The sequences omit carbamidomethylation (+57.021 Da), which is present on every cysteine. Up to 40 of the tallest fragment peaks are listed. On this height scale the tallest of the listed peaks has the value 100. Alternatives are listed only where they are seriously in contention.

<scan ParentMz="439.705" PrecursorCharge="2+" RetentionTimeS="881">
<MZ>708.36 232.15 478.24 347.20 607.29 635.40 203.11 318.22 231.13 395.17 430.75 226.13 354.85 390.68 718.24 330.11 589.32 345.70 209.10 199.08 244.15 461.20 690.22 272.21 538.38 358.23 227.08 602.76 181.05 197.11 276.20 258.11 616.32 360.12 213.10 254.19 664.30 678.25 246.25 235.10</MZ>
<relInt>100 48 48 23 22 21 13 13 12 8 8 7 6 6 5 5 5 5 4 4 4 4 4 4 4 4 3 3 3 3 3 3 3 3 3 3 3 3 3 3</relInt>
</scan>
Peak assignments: y2 +PR (272.21), y5 +M(+15.99)SE (635.40), y5(2+) (318.22), b3 +AAT (244.15), b5 +M(+15.99)S (478.24), b6 +E (607.29), y2-H2O (254.19), b3-H2O (226.13), b6-H2O (589.32), precursor-H2O(2+) (430.75)
Proposed peptide: AATM(+15.99)SEPR - very likely
Calculated mass: 877.3964 Da
Cleavages seen: 3 of 7
Protein: Pyrroline-5-carboxylate reductase 3 (Pycr3, Q9DCC4)
Precursor neutral mass: 877.395 Da
Order not shown by the fragments: A1-T3, M4-S5, P7-R8

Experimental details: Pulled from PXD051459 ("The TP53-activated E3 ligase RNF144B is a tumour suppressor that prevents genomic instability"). The material is from Mus musculus. GFP-sorted MEFs lysed in 6 M urea/200 mM ammonium bicarbonate, sonicated, digested with trypsin and Lys-C; 2 µg analysed label-free by LC-MS/MS with a 90 min gradient on an Orbitrap Eclipse; Proteome Discoverer/Mascot search. Sample conditions: material: oncogene-expressing (E1A, HRas G12V) mouse embryonic fibroblasts; genotype: control shRNA (Renilla); medium: DMEM with 10% FBS. Cleaved with trypsin. The peptide ions were fragmented by HCD; the mass spectrometer was Orbitrap Eclipse. The fragment scans are low resolution (about ±0.5 m/z).